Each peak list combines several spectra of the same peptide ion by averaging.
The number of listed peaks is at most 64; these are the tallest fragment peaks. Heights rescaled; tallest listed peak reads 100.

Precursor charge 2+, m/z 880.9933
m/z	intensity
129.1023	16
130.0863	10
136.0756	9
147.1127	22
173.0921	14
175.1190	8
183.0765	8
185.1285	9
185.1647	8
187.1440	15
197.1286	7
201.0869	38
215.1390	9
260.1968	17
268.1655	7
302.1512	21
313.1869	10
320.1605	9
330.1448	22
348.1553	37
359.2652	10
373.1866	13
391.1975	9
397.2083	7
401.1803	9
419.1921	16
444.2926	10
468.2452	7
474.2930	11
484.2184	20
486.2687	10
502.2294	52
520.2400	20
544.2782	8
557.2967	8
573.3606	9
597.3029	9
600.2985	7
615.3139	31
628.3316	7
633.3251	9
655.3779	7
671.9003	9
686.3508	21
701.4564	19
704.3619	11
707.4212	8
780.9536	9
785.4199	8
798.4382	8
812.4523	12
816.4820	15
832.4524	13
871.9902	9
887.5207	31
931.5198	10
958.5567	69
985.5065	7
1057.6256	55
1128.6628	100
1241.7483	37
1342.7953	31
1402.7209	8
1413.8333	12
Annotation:
| m/z | ion |
|---|---|
| 147.1127 | y1 +K |
| 260.1968 | y2 +L |
| 359.2652 | y3 +V |
| 474.2930 | y4 +D |
| 573.3606 | y5 +V |
| 701.4564 | y6 +K |
| 816.4820 | y7 +D |
| 887.5207 | y8 +A |
| 958.5567 | y9 +A |
| 1057.6256 | y10 +V |
| 1128.6628 | y11 +A |
| 1241.7483 | y12 +I |
| 1342.7953 | y13 +T |
| 671.9003 | y13 2+ |
| 1413.8333 | y14 +A |
| 707.4212 | y14 2+ |
| 780.9536 | y15 2+ +F |
| 201.0869 | b2 +EA |
| 348.1553 | b3 +F |
| 419.1921 | b4 +A |
| 520.2400 | b5 +T |
| 633.3251 | b6 +I |
| 704.3619 | b7 +A |
| 1402.7209 | b14 |
| 129.1023 | y1-H2O |
| 130.0863 | y1-NH3 |
| 183.0765 | b2-H2O |
| 330.1448 | b3-H2O |
| 401.1803 | b4-H2O |
| 502.2294 | b5-H2O |
| 615.3139 | b6-H2O |
| 686.3508 | b7-H2O |
| 785.4199 | b8-H2O |
| 173.0921 | a2 |
| 320.1605 | a3 |
| 391.1975 | a4 |
| 871.9902 | precursor-H2O 2+ |
| 185.1285 | IA internal |
| 187.1440 | TI-CO internal |
| 197.1286 | TI-H2O internal |
| 215.1390 | TI internal |
| 313.1869 | AVAA internal |
Hits:
* EAFATIAVAADKVDVLK (firm, 99%)
Matched intensity: 80%
Source protein: Cytosol non-specific dipeptidase (pepD, P15288)
Protein's organism: Escherichia coli

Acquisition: The sample is from Escherichia coli. Tandem mass spectra were obtained by HCD.